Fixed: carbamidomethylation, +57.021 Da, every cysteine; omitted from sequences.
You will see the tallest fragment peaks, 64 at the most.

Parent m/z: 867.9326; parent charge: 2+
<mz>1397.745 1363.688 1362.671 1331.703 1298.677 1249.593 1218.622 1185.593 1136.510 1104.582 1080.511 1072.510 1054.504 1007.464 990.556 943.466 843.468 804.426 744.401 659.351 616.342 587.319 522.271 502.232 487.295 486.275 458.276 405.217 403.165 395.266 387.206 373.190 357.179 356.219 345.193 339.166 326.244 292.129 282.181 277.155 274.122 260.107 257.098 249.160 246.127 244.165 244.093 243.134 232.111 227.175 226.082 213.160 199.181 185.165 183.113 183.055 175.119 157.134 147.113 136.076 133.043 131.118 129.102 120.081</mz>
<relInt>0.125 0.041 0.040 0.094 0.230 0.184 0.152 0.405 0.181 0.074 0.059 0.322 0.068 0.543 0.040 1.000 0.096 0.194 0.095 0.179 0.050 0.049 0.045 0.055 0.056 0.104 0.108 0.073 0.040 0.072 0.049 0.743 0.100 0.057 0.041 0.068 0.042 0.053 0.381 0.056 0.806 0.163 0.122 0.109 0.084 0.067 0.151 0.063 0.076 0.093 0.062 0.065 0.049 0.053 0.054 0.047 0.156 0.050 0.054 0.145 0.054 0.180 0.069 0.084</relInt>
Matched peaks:
175.119: y1 +R
522.271: y4 +LM(ox)S
1007.464: y8
1136.510: y9 +E
1249.593: y10 +L
1362.671: y11 +I
274.122: b2 +LC
373.190: b3 +V
486.275: b4 +I
458.276: y4-CH4SO
587.319: y5-CH4SO
943.466: y8-CH4SO
1072.510: y9-CH4SO
1185.593: y10-CH4SO
1298.677: y11-CH4SO
1397.745: y12-CH4SO
246.127: a2
345.193: a3
326.244: internal VIL
356.219: internal ILE
502.232: internal MQEL
133.043: imm. C(cam)
Likeliest peptide: LCVILEPMQELM(ox)SR, probability 0.95
Modified residues: oxidation on M12 | Molecular formula: C73H127N19O23S3 | Matched intensity: 58% | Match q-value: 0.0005 | Residues the ladder does not order: L1-C2, P7-E10, L11-S13

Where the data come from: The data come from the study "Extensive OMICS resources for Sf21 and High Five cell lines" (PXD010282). The study's record names Spodoptera frugiperda and Trichoplusia ni. Experimental condition: strain: Sf21; material: cells; extract: tryptic peptides, high pH reversed-phase prefractionated; method: MaxQuant Andromeda peak list, HCD FTMS. Proteins were cut into peptides with trypsin. Fragments with a clear isotope pattern were recalculated as singly charged ions.